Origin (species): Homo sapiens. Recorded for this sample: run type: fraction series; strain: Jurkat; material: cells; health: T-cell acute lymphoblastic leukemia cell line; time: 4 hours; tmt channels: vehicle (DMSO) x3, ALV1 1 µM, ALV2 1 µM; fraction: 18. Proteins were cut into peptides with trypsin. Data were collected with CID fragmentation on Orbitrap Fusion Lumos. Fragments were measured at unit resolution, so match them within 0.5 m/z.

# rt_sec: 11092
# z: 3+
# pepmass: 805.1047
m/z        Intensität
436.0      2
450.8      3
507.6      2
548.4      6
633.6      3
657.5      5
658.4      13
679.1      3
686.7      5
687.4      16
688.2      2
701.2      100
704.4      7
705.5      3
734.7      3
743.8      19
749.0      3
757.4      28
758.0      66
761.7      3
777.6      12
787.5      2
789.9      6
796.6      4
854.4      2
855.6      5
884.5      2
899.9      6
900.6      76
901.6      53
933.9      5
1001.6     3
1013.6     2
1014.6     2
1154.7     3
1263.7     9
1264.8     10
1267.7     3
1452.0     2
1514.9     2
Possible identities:
1) [TMT6plex]-EQLAQAMFDHIPVGVGS[Formyl]K[TMT6plex] (confidence 40%)
Matched peaks:
548.4	y3
704.4	y5
900.6	y7
450.8	y7^2+
1013.6	y8
507.6	y8^2+
633.6	y10^2+
1001.6	b7
1263.7	b9
701.2	b10^2+
757.4	b11^2+
855.6	b13^2+
687.4	y5-NH3
688.2	y5-NH3 13C
705.5	y5 13C
901.6	y7 13C